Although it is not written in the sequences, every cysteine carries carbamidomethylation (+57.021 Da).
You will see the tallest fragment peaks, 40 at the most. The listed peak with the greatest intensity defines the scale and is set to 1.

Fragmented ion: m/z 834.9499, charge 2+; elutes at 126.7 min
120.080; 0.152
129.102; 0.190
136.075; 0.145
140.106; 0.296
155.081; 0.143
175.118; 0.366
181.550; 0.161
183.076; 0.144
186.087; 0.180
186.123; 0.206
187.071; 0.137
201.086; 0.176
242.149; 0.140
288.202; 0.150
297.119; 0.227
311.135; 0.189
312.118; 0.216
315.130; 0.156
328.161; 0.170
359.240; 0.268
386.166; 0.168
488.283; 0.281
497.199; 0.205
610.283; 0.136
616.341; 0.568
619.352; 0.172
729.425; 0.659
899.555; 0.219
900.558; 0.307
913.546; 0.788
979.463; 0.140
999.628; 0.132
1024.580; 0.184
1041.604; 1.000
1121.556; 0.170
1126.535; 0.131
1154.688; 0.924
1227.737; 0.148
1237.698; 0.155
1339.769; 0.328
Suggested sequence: EAEGQLQK(prop)LQEALR
ID confidence: 0.90
Mods: propionylation on K8
Molecular formula: C71H121N21O25
Precursor mass error: +0.6 ppm
Explained intensity: 70%
Bonds covered: 11 of 13
From protein: Plectin (PLEC, Q15149)
Location: 870-883
Taxon: Homo sapiens
Measured neutral mass: 1667.885 Da
Stretches of unproven order: E1-A2, G4-Q5
Peak annotations: {"175.12": "y1", "183.08": "b2-H2O", "186.09": "internal GQ", "187.07": "internal EG", "201.09": "b2", "242.15": "internal QL", "288.20": "y2", "297.12": "internal EGQ-H2O", "312.12": "b3-H2O", "315.13": "internal EGQ", "359.24": "y3", "386.17": "internal AEGQ", "488.28": "y4", "497.20": "b5-H2O", "610.28": "b6-H2O", "616.34": "y5", "729.43": "y6", "913.55": "y7", "1024.58": "y8-NH3", "1041.60": "y8", "1154.69": "y9", "1339.77": "y11"}

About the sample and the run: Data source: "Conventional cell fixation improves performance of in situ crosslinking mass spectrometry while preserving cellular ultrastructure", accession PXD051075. Species listed for the study: Escherichia coli and Homo sapiens. Experimental condition: strain: A549; material: cells; treatment: no fixation; dose: 1 mM labeling reagent; time: 30 min labeling; medium: Ham's F-12K with 10% FBS. Proteins were cut into peptides with trypsin. Precursors were fragmented using HCD; instrument: Orbitrap Eclipse.